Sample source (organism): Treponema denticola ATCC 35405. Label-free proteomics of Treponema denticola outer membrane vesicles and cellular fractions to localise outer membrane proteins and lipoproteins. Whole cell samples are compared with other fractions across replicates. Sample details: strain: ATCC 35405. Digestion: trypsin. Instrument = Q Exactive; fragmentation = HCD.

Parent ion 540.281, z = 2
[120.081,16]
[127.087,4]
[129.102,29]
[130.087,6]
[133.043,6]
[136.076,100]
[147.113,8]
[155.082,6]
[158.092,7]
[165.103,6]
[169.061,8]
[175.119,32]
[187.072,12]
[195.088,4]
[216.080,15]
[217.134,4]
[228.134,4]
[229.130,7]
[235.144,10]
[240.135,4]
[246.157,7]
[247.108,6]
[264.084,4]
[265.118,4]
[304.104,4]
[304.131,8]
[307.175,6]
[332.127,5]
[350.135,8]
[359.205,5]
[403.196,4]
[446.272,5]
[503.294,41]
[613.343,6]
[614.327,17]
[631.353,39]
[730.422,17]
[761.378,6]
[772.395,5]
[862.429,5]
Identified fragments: 175.119 -> y1 +R, 246.157 -> y2 +A, 446.272 -> y4 +SI, 503.294 -> y5 +G, 631.353 -> y6 +Q, 730.422 -> y7 +V, 187.072 -> b2 +EG, 350.135 -> b3 +Y, 158.092 -> y1-NH3, 229.130 -> y2-NH3, 613.343 -> y6-H2O, 614.327 -> y6-NH3, 307.175 -> y6-H2O++, 169.061 -> b2-H2O, 332.127 -> b3-H2O, 228.134 -> internal-VQ, 136.076 -> imm(Y)
Putative peptide: EGYVQGSIAR
How sure: confident
Could also be: none close
Mods: none; Formula: C46H74N14O16; Calculated mass: 1078.5407 Da; Explained intensity: 66%; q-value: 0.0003; Measured neutral mass: 1078.547 Da; Order taken from the database: E1-G2, S7-I8